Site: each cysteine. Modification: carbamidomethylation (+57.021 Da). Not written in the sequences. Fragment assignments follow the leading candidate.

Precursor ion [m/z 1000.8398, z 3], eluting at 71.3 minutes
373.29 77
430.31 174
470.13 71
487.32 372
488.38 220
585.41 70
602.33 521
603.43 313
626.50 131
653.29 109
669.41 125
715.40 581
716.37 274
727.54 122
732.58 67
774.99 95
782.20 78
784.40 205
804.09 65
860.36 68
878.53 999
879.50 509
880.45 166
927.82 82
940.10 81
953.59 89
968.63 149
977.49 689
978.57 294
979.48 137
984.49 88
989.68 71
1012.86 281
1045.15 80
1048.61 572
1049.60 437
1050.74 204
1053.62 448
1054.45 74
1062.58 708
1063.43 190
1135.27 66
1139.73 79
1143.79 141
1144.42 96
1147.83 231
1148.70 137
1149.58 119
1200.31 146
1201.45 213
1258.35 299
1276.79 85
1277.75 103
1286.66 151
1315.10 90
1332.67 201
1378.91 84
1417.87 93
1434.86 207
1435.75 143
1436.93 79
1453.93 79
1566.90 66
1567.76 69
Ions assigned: [(373.29, "y_3 +PTR"), (430.31, "y_4 +G"), (487.32, "y_5 +G"), (602.33, "y_6 +D"), (715.40, "y_7 +L"), (878.53, "y_8 +Y"), (977.49, "y_9 +V"), (1048.61, "y_10 +A"), (1276.79, "y_12 +EV"), (1434.86, "y_14 +GT"), (653.29, "b_7"), (953.59, "b_10 +TAQ"), (1139.73, "b_12 +DA"), (1453.93, "b_15 +ADQ"), (727.54, "b_15++"), (1566.90, "b_16 +L"), (927.82, "b_19++ +GTE"), (1012.86, "b_21++ +VA"), (1143.79, "b_23++ +VY"), (1200.31, "b_24++ +L"), (1315.10, "b_27++ +DGG"), (585.41, "y_6-NH3"), (860.36, "y_8-H2O"), (716.37, "y_7 M+1"), (879.50, "y_8 M+1"), (978.57, "y_9 M+1"), (1049.60, "y_10 M+1"), (1435.75, "y_14 M+1"), (1567.76, "b_16 M+1")]
ID: SGRPAALTAQDAADQLGTEVAVYLDGGPTR
Match confidence: very high, 99%
PTMs: none
Mass error: +0.9 ppm
Cleavages seen: 15 of 29
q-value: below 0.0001
Species: Cutibacterium granulosum
Neutral mass: 2999.498 Da

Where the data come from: The origin of the sample is Cutibacterium granulosum DSM 20700. Proteolysis: trypsin. The instrument in this experiment was Orbitrap Fusion Lumos; ions were fragmented by CID. Fragment m/z values are accurate only to about 0.5.